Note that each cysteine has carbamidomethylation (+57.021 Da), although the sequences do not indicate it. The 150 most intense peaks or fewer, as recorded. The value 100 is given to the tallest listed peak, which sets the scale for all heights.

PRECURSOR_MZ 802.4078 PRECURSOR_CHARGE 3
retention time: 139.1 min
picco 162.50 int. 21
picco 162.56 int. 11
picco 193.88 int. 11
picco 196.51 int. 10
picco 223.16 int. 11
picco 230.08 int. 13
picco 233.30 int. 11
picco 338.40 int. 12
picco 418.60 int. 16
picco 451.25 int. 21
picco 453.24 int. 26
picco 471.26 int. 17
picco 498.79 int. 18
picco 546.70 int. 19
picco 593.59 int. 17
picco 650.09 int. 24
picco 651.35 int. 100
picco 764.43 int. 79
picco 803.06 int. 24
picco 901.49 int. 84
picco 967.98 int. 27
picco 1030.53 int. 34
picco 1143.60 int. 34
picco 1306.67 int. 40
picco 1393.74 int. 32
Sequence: NDKLAQDNLSYIEHIFEISR
Assignment confidence: 0.90
Modified residues: none
Molecular formula: C106H165N29O35
Calculated monoisotopic mass: 2404.2023 Da
Error: -0.3 ppm
Share of listed intensity explained: 66%
Protein: Astrocytic phosphoprotein PEA-15 (LOC113106570, A0A6P6PSF1)
Observed mass: 2404.202 Da
Ions assigned: 230.08 [b2], 451.25 [y7^2+], 453.24 [b4-H2O], 471.26 [b4], 651.35 [y5], 764.43 [y6], 901.49 [y7], 967.98 [y16^2+], 1030.53 [y8], 1143.60 [y9], 1306.67 [y10]

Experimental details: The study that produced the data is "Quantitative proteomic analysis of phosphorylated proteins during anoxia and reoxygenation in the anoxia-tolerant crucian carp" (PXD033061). The sample is from Carassius carassius. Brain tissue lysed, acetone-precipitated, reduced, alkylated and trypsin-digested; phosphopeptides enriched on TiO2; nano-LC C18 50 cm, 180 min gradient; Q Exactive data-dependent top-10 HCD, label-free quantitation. The sample: material: brain; extract: phosphopeptides (TiO2 enrichment). Proteins were digested with trypsin. Data acquired on Q Exactive.